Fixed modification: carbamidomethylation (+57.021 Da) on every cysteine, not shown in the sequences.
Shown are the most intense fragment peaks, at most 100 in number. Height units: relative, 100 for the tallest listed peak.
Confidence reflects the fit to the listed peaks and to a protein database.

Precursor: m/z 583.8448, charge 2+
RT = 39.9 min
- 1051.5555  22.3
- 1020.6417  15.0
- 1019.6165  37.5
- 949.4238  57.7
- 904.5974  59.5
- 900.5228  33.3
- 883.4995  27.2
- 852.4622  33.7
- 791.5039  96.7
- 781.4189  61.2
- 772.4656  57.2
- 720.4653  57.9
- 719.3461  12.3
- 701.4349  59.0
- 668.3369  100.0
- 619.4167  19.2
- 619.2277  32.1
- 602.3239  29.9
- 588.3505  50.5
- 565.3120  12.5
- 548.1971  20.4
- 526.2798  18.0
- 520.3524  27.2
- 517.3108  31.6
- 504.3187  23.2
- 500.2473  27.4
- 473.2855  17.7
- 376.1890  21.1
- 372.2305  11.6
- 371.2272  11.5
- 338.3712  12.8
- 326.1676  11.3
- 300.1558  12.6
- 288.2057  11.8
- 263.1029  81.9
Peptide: FDLATVFLLK
How sure: 99%
Could also be: nothing close
Modified residues: none
Error: +0.3 ppm
Cleavages seen: 6 of 9
Observed mass: 1165.675 Da
Residues the ladder does not order: F7-K10
Peak labels: b2+ at 263.1029, DLA internal at 300.1558, b3+ at 376.1890, y4+ at 520.3524, y5+ at 619.4167, y6+ at 720.4653, y7+ at 791.5039, y8+ at 904.5974, y9+ at 1019.6165
Probable second peptide in the scan: RDDLPALAQALAQTLR (3+, m/z 584.66): y2+ at 288.2057, b4+ at 500.2473, y4+ at 517.3108, y5+ at 588.3505, b6+ at 668.3369, y6+ at 701.4349, y7+ at 772.4656, b7+ at 781.4189, b8+ at 852.4622, y8+ at 900.5228, b10+ at 1051.5555

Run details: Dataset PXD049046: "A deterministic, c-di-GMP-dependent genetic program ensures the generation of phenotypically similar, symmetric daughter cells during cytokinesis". Taxon: Myxococcus xanthus. Conditions of this sample: material: cells; treatment: biotin 100 µM and cephalexin 35 µg/ml; time: 4 h; medium: 1% CTT liquid medium; extract: streptavidin enrichment of biotinylated proteins, on-bead tryptic digest. The peptides come from proteins digested with trypsin. Instrument and fragmentation method: Orbitrap Exploris 480, HCD.